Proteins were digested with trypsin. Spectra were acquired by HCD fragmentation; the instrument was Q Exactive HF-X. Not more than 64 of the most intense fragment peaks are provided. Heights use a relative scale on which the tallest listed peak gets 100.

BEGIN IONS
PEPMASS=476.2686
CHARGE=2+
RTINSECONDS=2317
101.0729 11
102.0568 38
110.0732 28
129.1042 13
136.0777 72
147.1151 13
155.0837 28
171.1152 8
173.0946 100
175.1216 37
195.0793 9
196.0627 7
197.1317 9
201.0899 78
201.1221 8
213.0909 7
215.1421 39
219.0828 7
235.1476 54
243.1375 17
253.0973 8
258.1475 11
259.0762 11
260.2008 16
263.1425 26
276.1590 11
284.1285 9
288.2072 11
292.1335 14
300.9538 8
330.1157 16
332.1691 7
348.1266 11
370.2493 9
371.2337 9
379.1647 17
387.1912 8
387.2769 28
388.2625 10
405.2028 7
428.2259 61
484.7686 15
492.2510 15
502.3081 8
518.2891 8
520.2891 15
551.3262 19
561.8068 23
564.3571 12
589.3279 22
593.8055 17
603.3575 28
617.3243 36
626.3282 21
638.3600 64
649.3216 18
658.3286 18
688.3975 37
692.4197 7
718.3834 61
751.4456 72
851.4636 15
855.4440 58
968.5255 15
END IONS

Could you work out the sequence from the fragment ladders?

The precursor m/z of 476.2686 at charge 2+ translates to a neutral mass of 950.523 Da.

For the y series, read from the C-terminus and start from water plus a proton (19.018):
y1 147.1151: +128.0973 = K
y2 260.2008: +113.0857 = L/I
y3 388.2625: +128.0617 = Q
y4 551.3262: +163.0637 = Y
y5 638.3600: +87.0338 = S
y6 751.4456: +113.0856 = L/I
From the last y ion up to MH+: 200.08 = a gap consistent with A + E

Combined: [200.08]LSYQLK. These steps give only the mass of each gap. Leu and Ile weigh the same, so both are written L.

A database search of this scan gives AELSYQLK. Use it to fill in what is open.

200.08 = AE (calculated 200.080)
Peptide mass: 950.507 Da (calculated).

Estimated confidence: 0.99
Annotated peaks: 147.12: y1+, 260.20: y2+, 388.26: y3+, 551.33: y4+, 638.36: y5+, 751.45: y6+, 201.09: b2+, 129.10: y1-H2O+, 370.25: y3-H2O+, 371.23: y3-NH3+, 173.09: a2+, 379.16: SYQ internal, 492.25: LSYQ internal, 101.07: Q immonium, 102.06: E immonium, 136.08: Y immonium
Likely interfering peptide: IEM(+15.99)ALHDTDVLR, 3+, precursor 476.92. Ions: 175.12: y1+, 243.14: b2+, 288.21: y2+, 387.28: y3+, 502.31: y4+, 603.36: y5+, 718.38: y6+, 855.44: y7+, 968.53: y8+